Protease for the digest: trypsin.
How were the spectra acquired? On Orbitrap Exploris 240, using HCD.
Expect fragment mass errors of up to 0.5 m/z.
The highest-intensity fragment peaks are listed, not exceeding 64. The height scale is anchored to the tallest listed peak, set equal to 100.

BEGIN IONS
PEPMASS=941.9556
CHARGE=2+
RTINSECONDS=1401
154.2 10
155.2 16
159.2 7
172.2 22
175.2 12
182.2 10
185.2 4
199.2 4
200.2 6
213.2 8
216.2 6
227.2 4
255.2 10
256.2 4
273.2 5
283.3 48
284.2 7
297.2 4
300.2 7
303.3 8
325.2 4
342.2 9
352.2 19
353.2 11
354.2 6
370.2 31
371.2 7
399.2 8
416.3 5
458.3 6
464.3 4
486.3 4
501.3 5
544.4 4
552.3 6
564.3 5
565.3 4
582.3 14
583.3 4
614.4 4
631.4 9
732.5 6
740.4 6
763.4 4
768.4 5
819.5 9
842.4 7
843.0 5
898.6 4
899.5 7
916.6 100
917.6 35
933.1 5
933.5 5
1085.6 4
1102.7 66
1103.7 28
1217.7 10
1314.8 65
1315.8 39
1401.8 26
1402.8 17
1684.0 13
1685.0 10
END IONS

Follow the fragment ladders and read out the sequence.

Taking the precursor at m/z 941.9556 with its charge of 2+, we get a neutral mass of 1881.897 Da.

We read the y series from the C-terminus, starting from water plus a proton (19.018):
y1 175.2: +156.2 = R
y2 303.3: +128.1 = K/Q
y3 416.3: +113.0 = L/I
y4 544.4: +128.1 = K/Q
y5 631.4: +87.0 = S
y6 732.5: +101.1 = T
y7 819.5: +87.0 = S
y8 916.6: +97.1 = P
y9 1102.7: +186.1 = W
y10 1217.7: +115.0 = D
y11 1314.8: +97.1 = P
y12 1401.8: +87.0 = S
y? 1684.0: +282.2 = a gap, not read here
The whole peptide (MH+) lies 198.9 above the last y ion, matching a gap that may be A + K/Q (this step gives no order)

b series, read from the N-terminus, starting from a proton (1.007):
b2 200.2: +199.2 = a gap that may be A + K/Q (this step gives no order)
b3 297.2: +97.0 = P

The complement of y 1401.8 lies 184.9 from b 297.2: a gap that may be A + N, or G + K/Q (this step gives no order)

Result: <199.2>P<184.9>SPDWPSTS(K/Q)L(K/Q)R, incomplete where a mass is shown. I and L are not distinguished.

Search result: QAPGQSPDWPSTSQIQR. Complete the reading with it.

199.2 Da is QA, whose residues add up to 199.096.
184.9 Da is GQ, whose residues add up to 185.080.
Peptide mass: 1881.897 Da (calculated).

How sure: 0.99
Annotation:
imm(W): 159.2
a2+: 172.2
y1+: 175.2
b2-H2O+: 182.2
b2+: 200.2
b3+: 297.2
y2+: 303.3
y3+: 416.3
b5-H2O+: 464.3
y4+: 544.4
b6-NH3+: 552.3
y5-NH3+: 614.4
y5+: 631.4
y6+: 732.5
b8-H2O+: 763.4
y7+: 819.5
y15++: 842.4
y8-H2O+: 898.6
y8-NH3+: 899.5
y8+: 916.6
y8+ iso1: 917.6
prec-H2O++: 933.1
y9-NH3+: 1085.6
y9+: 1102.7
y9+ iso1: 1103.7
y10+: 1217.7
y11+: 1314.8
y11+ iso1: 1315.8
y12+: 1401.8
y12+ iso1: 1402.8
y15+: 1684.0
y15+ iso1: 1685.0